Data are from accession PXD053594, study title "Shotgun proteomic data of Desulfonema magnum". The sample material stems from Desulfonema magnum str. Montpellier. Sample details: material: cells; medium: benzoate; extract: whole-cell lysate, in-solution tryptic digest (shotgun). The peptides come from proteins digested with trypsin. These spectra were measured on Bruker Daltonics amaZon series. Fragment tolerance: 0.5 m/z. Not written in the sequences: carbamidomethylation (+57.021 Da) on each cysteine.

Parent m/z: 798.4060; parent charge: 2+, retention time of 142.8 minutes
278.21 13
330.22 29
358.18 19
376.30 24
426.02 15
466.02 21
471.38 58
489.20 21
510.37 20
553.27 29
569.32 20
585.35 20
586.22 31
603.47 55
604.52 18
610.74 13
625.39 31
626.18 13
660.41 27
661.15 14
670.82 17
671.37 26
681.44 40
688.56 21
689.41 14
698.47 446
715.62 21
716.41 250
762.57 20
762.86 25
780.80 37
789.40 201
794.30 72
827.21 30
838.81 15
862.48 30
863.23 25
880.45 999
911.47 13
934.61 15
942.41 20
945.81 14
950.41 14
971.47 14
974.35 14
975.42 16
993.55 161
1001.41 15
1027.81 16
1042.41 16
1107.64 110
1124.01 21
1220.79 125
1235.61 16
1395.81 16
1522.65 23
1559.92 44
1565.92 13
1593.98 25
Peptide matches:
  EFVINLPGTDFTDK (secure)
PTMs: none
Molecular formula: C73H110N16O24
Calculated mass: 1594.7879 Da
Precursor error: +6.0 ppm
Bonds covered: 7 of 13
Source protein: FMN-binding protein (dnm_057680, A0A975GQ59)
Residues: 65-78
Species: Desulfonema magnum
Residues whose order the peaks leave open: E1-F2, P7-T9, F11-K14
Annotated peaks: 376.30 = b3, 471.38 = b4-18, 510.37 = y4, 585.35 = b5-18, 603.47 = b5, 604.52 = b5 isotope, 625.39 = y5, 660.41 = y12^2, 688.56 = a6, 698.47 = b6-18, 716.41 = b6, 789.40 = parent-18^2, 862.48 = y8-18, 880.45 = y8, 993.55 = y9, 1107.64 = y10, 1220.79 = y11